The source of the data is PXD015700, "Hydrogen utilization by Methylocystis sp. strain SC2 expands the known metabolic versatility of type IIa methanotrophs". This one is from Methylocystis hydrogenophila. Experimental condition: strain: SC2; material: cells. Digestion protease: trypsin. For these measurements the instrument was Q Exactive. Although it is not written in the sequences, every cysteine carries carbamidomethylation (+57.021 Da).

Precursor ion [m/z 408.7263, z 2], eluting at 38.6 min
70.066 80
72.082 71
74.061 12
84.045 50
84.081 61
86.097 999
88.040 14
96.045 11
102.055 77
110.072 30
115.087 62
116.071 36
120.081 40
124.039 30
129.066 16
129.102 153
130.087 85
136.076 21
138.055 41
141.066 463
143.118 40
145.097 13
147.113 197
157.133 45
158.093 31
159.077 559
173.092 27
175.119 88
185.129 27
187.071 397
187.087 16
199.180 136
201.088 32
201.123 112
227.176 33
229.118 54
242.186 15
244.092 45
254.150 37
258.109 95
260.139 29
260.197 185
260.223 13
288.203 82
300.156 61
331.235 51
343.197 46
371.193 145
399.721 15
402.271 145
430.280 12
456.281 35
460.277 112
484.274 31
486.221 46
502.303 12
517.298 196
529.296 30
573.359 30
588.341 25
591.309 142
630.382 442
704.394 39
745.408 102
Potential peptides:
  ADLDAALK (99%)
Calculated monoisotopic mass: 815.4389 Da
Intensity explained: 66%
From protein: Pyruvate kinase (pyk, A0A3G8M4A2)
Protein positions: 177-184
Annotated peaks: 84.081 (imm(K-NH3)); 86.097 (imm(L/I)); 88.040 (imm(D)); 129.102 (y1-H2O); 130.087 (y1-NH3); 147.113 (y1); 157.133 (internal-AL-CO); 159.077 (a2); 185.129 (internal-AL); 187.071 (b2); 201.123 (internal-DL-CO); 229.118 (internal-DL); 242.186 (y2-H2O); 258.109 (internal-DAA); 260.197 (y2); 300.156 (b3); 331.235 (y3); 371.193 (internal-LDAA); 399.721 (parent-H2O^2+); 402.271 (y4); 486.221 (b5); 517.298 (y5); 630.382 (y6); 745.408 (y7)